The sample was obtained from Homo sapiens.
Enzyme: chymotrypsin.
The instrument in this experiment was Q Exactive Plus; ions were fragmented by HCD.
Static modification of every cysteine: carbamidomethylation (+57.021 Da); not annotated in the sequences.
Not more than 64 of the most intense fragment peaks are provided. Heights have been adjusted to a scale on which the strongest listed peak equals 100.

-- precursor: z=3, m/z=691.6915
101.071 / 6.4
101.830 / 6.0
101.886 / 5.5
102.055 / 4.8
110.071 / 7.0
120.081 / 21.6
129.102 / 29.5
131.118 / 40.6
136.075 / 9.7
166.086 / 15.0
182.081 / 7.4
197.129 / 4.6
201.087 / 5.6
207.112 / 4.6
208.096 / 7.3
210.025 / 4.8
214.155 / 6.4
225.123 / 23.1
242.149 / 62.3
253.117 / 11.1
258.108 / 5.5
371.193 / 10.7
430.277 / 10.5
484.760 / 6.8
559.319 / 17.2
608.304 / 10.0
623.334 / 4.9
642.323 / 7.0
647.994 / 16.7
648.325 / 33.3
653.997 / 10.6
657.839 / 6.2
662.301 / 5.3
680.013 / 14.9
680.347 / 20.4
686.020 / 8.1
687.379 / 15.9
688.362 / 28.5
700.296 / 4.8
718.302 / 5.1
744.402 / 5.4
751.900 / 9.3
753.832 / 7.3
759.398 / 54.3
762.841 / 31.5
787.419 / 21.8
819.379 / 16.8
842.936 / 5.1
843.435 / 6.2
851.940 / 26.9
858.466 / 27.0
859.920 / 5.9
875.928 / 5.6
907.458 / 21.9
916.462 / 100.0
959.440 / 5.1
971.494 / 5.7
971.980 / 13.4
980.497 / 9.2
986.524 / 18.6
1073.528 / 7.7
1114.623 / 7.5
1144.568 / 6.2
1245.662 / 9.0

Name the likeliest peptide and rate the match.
LQEEAEKMKQVAEEAARL
Reliability: 99%

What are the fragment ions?
916.46 y16^2; 242.15 b2; 759.40 y7; 688.36 y6; 858.47 y8; 851.94 y15^2; 225.12 b2-NH3; 907.46 y16-H2O^2; 787.42 y14^2; 986.52 y9; 559.32 y5; 687.38 y12^2; 971.98 y17-NH3^2; 371.19 b3; 654.00 y17^3; 430.28 y4; 608.30 b10^2; 751.90 y13^2; 980.50 y17^2; 1245.66 y11; 686.02 precursor-NH3^3; 1114.62 y10; 484.76 y9-H2O^2; 214.16 a2; 101.07 immonium Q; 657.84 b11^2; 843.44 y15-NH3^2; 971.49 b17^2; 201.09 internal EA; 258.11 internal QE; 959.44 b8; 842.94 y15-H2O^2; 623.33 y11^2; 102.06 immonium E